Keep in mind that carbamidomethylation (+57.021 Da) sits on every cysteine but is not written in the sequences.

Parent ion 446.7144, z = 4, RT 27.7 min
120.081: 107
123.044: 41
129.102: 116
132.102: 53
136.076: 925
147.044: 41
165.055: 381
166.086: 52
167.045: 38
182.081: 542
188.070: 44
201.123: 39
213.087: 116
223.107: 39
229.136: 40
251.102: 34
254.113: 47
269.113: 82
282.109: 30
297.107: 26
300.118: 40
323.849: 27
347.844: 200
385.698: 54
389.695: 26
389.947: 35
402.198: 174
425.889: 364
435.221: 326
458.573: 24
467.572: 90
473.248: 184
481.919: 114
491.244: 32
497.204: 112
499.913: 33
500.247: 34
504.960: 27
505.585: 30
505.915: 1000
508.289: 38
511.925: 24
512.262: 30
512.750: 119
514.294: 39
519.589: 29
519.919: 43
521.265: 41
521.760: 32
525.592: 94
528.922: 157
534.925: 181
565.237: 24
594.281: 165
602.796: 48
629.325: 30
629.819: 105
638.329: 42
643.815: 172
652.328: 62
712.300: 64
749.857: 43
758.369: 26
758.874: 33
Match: GSRRPTDRDYVPDSY [0.99]
Chemical formula: C75H114N24O27 | Matched intensity: 62% | Backbone bonds with an ion: 9 of 14 | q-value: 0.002 | Protein: Protein PRRC2B (PRRC2B, Q5JSZ5) | Protein positions: 1246-1260 | Species: Homo sapiens | Measured neutral mass: 1782.828 Da | Peptide ends: one end was not made by the enzyme | Order taken from the database: G1-R4, P5-T6, R8-D9
Peak identities: 136.076 -> imm(Y), 182.081 -> y1, 213.087 -> internal PD, 229.136 -> b4++, 251.102 -> y2-H2O, 269.113 -> y2, 282.109 -> internal PDS-H2O, 300.118 -> internal PDS, 347.844 -> b9+++, 385.698 -> b7++, 402.198 -> b10+++, 435.221 -> b11+++, 467.572 -> b12+++, 505.915 -> b13+++, 512.262 -> b9-H2O++, 512.750 -> b9-NH3++, 521.265 -> b9++, 534.925 -> b14+++, 565.237 -> y9++, 594.281 -> b10-NH3++, 602.796 -> b10++, 643.815 -> b11-NH3++, 652.328 -> b11++, 749.857 -> b13-NH3++, 758.369 -> b13++, 758.874 -> b13++ M+1

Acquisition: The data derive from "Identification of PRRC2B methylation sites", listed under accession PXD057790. Species: Homo sapiens. The study asks whether arginines in the RG-rich regions of the human RNA-binding protein PRRC2B are methylated. HA-tagged PRRC2B was immunoprecipitated from transfected HEK 293T cells, digested with chymotrypsin and analysed by LC-MS/MS to map methylated arginines. Sample conditions: strain: HEK 293T; extract: chymotrypsin digest. The digest was prepared with chymotrypsin. These are HCD spectra acquired on Q Exactive.